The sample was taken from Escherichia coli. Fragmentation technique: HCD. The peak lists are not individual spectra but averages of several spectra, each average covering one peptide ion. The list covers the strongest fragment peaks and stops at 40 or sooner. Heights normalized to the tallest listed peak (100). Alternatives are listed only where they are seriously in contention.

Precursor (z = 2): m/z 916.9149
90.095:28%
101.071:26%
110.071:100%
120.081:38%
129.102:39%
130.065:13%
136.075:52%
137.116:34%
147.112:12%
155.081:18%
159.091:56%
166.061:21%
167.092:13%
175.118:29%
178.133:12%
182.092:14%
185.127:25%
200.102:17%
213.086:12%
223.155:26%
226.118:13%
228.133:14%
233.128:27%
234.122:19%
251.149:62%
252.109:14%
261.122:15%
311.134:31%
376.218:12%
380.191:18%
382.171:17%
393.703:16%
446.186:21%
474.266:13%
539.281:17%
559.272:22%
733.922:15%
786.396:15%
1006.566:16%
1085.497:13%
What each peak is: y1 at 185.127; y8 at 1085.497; b2 at 200.102; b2-H2O at 182.092; b3-NH3 at 311.134; b4-NH3 at 382.171; a1 at 101.071; Imm-F at 120.081; Imm-Y at 136.075
Matches:
  QAQAAYDYAQNFYNR[+10.0083] [60%]
  another sequence or form [40%]